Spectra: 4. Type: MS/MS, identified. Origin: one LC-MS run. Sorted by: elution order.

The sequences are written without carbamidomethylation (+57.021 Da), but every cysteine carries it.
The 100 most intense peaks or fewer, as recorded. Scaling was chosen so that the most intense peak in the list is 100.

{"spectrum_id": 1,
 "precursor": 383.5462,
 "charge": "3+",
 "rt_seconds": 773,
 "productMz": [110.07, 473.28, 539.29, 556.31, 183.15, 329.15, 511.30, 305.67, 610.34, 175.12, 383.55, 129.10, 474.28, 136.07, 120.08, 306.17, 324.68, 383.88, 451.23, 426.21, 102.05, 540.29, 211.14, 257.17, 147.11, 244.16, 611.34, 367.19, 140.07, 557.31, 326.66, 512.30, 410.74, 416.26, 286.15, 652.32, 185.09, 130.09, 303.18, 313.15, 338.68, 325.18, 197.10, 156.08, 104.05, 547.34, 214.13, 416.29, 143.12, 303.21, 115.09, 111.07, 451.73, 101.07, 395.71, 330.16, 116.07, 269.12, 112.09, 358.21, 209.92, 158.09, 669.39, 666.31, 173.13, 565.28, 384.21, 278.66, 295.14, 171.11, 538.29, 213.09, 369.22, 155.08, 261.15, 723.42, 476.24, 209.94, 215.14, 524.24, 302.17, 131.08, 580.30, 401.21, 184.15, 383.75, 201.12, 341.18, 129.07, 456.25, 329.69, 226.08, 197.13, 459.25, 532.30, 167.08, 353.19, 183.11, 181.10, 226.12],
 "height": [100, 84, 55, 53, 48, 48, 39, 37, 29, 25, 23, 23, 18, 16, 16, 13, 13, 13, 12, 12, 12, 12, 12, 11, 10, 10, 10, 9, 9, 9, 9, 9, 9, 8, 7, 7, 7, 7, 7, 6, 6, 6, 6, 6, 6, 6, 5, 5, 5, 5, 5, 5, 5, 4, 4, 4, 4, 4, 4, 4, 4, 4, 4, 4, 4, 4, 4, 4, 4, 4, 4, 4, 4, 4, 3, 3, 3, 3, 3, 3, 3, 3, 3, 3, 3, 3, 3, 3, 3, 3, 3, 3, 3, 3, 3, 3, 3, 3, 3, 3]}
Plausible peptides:
1) GRDPLHGIQR [99%]
Explained intensity: 65% | Protein match: Uncharacterized protein LOC116296656 (LOC116296656, A0A6P8I6C6) | Precursor neutral mass: 1147.617 Da
Ion assignments: 110.07: immonium H, 473.28: y4, 539.29: b5, 183.15: PL-CO internal, 329.15: b3, 511.30: a5, 305.67: y5^2, 610.34: y5, 175.12: y1, 383.55: precursor^3, 474.28: y4 isotope, 306.17: y5^2 isotope, 383.88: precursor^3 isotope, 426.21: b4, 540.29: b5 isotope, 211.14: PL internal, 611.34: y5 isotope, 367.19: b7^2, 512.30: a5 isotope, 410.74: y7^2, 416.26: y3, 286.15: y2-NH3, 185.09: DP-CO internal, 303.18: y2, 338.68: b6^2, 197.10: b2-NH3, 156.08: b3-H2O^2, 214.13: b2, 143.12: GI-CO internal, 111.07: immonium H isotope, 101.07: immonium Q, 330.16: b3 isotope, 112.09: immonium R-NH3, 158.09: y1-NH3, 384.21: precursor^3 2nd isotope, 171.11: GI internal, 213.09: DP internal, 723.42: y6, 184.15: PL-CO internal isotope, 456.25: y4-NH3

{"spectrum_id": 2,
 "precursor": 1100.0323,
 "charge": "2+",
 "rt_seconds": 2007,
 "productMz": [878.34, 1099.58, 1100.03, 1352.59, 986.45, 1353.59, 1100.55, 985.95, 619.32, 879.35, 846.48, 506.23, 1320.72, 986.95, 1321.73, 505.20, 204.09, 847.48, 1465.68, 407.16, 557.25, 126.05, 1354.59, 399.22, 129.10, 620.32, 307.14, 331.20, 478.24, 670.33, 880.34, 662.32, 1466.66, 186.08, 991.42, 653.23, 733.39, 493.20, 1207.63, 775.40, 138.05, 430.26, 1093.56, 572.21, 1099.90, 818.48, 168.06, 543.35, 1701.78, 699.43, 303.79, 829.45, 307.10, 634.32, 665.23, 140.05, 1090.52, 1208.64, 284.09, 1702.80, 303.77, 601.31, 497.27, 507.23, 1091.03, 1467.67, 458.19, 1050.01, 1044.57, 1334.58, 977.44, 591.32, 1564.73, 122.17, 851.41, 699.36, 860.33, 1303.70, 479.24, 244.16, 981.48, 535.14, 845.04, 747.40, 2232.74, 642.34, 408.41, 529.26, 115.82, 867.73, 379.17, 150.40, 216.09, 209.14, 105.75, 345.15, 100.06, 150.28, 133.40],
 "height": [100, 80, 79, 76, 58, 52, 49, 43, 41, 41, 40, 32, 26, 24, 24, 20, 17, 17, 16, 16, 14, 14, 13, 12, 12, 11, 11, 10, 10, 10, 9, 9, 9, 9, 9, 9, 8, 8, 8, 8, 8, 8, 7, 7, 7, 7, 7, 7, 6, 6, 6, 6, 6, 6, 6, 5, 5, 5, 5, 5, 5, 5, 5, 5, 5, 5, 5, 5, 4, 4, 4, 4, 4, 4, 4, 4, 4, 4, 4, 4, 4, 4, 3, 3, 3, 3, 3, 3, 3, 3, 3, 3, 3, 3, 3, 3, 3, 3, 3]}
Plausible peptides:
1) VKPGDHVIPTYIPQCGECK selected as M+1 [99%]
Explained intensity: 60% | Protein match: S-(hydroxymethyl)glutathione dehydrogenase (LOC116288230, A0A6P8HDZ0) | Precursor neutral mass: 2198.050 Da (M+1 peak)
Ion assignments: 878.34: y7, 1352.59: y11, 986.45: y17^2 isotope, 1353.59: y11 isotope, 985.95: y17^2, 619.32: PGDHVI internal, 879.35: y7 isotope, 846.48: b8, 506.23: PGDHV internal, 1320.72: b12, 986.95: y17^2 2nd isotope, 1321.73: b12 isotope, 847.48: b8 isotope, 1465.68: y12, 407.16: PGDH internal, 1354.59: y11 2nd isotope, 129.10: y1-H2O, 620.32: PGDHVI internal isotope, 307.14: y2, 880.34: y7 2nd isotope, 991.42: y8, 653.23: y5, 733.39: b7, 493.20: y4, 1207.63: b11, 572.21: PQCGE internal, 818.48: a8, 1701.78: y14, 829.45: b8-NH3, 634.32: b6, 1090.52: precursor-H2O^2, 1208.64: b11 isotope, 1702.80: y14 isotope, 497.27: b5, 507.23: PGDHV internal isotope, 1091.03: precursor-H2O^2 isotope, 1050.01: y18^2, 1044.57: b10, 1334.58: y11-H2O, 977.44: y17-NH3^2, 1564.73: y13, 851.41: y14^2, 860.33: y7-H2O, 1303.70: b12-NH3

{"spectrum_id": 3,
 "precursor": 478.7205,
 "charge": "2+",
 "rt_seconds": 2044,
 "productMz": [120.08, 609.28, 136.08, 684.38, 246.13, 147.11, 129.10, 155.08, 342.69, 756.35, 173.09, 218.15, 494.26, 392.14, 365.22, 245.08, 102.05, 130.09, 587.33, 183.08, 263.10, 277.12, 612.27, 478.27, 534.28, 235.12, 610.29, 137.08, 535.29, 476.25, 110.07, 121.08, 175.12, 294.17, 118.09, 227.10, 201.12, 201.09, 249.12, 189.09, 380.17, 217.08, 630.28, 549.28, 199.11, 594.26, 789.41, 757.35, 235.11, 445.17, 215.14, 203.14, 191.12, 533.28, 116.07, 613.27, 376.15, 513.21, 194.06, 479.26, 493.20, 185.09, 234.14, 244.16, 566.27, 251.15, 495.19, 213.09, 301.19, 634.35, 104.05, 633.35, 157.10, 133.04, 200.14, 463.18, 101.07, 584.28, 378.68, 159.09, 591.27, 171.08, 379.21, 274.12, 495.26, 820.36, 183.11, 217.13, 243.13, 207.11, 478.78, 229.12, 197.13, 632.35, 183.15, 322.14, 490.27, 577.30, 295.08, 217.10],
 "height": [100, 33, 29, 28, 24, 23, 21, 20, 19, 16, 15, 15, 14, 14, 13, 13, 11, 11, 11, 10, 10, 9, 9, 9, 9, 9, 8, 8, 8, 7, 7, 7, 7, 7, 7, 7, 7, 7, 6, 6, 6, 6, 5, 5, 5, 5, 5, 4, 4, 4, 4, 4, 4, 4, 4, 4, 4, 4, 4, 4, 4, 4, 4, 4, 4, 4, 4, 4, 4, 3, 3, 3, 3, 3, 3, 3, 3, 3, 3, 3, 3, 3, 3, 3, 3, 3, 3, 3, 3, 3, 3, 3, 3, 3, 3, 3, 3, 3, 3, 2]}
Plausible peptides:
1) EAFDEFAK [99%]
Explained intensity: 44% | Protein match: protein disulfide-isomerase (LOC116305384, A0A6P8IV09) | Precursor neutral mass: 955.426 Da
Ion assignments: 120.08: immonium F, 609.28: y5, 147.11: y1, 129.10: y1-H2O, 756.35: y6, 173.09: a2, 218.15: y2, 494.26: y4, 392.14: FDE internal, 365.22: y3, 102.05: a1, 130.09: y1-NH3, 183.08: b2-H2O, 610.29: y5 isotope, 476.25: y4-H2O, 121.08: immonium F isotope, 201.12: y2-NH3, 201.09: b2, 757.35: y6 isotope, 445.17: b4-H2O, 200.14: y2-H2O, 463.18: b4, 378.68: y6^2, 591.27: y5-H2O, 495.26: y4 isotope

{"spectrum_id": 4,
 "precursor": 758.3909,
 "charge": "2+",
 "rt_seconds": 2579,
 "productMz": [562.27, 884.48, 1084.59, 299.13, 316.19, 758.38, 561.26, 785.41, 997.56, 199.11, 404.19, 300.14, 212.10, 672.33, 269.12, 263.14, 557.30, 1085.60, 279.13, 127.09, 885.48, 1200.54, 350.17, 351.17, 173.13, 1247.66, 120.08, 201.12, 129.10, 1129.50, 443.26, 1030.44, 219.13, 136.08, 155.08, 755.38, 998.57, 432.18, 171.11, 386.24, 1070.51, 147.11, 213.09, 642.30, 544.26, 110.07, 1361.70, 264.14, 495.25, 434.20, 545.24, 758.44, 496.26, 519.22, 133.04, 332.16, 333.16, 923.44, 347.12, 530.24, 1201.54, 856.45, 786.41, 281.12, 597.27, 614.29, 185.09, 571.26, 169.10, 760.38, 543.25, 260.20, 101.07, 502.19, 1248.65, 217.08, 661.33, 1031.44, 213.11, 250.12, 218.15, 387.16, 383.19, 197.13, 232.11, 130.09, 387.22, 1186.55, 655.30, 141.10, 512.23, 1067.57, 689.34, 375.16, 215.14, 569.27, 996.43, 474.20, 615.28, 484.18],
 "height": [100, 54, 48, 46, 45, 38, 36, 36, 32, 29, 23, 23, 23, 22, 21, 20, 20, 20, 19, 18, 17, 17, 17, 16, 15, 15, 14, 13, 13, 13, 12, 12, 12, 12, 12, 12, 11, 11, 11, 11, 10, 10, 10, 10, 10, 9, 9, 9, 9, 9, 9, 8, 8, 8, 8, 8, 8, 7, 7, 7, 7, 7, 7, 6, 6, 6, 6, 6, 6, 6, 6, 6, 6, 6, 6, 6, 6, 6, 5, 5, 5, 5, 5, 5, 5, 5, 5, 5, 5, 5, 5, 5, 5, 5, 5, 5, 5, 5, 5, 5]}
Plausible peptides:
1) GPNYSIVLDNGPAAK [99%]
Explained intensity: 38% | Protein match: Aminopeptidase W07G4.4 (LOC116302420, A0A6P8IMG4) | Precursor neutral mass: 1514.767 Da
Ion assignments: 884.48: y9, 1084.59: y11, 785.41: y8, 997.56: y10, 404.19: a4, 672.33: y7, 269.12: b3, 557.30: y6, 1085.60: y11 isotope, 127.09: a2, 885.48: y9 isotope, 1247.66: y12, 201.12: y2-NH3, 129.10: y1-H2O, 443.26: y5, 136.08: immonium Y, 155.08: b2, 998.57: y10 isotope, 432.18: b4, 386.24: y4, 147.11: y1, 1361.70: y13, 519.22: b5, 786.41: y8 isotope, 614.29: b6-H2O, 502.19: b5-NH3, 1248.65: y12 isotope, 218.15: y2, 130.09: y1-NH3, 655.30: y7-NH3, 1067.57: y11-NH3, 375.16: PNY internal, 615.28: b6-NH3

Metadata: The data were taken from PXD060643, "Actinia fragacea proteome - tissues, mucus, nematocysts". Taxonomy: Actinia fragacea. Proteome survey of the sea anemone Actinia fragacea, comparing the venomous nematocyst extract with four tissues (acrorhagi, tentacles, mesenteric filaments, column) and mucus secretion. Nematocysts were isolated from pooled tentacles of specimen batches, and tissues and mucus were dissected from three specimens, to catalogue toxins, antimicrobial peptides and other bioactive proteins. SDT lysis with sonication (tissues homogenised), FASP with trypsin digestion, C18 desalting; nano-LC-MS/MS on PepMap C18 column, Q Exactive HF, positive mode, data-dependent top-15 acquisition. Sample details: extract: SDT buffer protein extract, trypsin digest. Digestion protease: trypsin. Spectra from Q Exactive HF, fragmentation method HCD.